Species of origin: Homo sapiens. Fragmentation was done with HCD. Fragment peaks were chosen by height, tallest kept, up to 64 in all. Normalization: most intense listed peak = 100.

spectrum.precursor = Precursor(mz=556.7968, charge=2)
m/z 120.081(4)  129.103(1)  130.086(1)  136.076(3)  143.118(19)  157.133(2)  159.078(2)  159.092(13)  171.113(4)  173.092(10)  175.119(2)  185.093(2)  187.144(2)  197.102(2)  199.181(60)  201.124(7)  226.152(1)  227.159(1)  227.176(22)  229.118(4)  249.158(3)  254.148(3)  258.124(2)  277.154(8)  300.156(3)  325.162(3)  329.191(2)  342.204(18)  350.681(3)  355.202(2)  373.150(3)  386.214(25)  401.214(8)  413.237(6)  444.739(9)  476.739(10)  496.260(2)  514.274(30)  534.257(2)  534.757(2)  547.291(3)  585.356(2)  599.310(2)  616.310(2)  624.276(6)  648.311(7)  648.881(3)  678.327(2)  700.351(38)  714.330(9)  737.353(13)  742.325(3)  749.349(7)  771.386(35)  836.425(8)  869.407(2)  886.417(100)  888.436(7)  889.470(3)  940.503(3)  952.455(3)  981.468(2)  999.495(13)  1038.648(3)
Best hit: LLDAWQGRPG
Est. probability: 99%
Could also be: none close
Modifications: none
Calculated mass: 1111.5774 Da
Precursor mass error: +1.4 ppm
Cleavages seen: 8 of 9
Organism: Homo sapiens
Peak labels: 173.09 is y2 | 329.19 is y3 | 386.21 is y4 | 514.27 is y5 | 700.35 is y6 | 350.68 is y6^2 | 771.39 is y7 | 886.42 is y8 | 999.50 is y9 | 227.18 is b2 | 342.20 is b3 | 413.24 is b4 | 599.31 is b5 | 940.50 is b8 | 869.41 is y8-NH3 | 199.18 is a2 | 201.12 is internal-LD-CO | 229.12 is internal-LD | 258.12 is internal-AW | 300.16 is internal-LDA | 373.15 is internal-DAW | 159.09 is imm W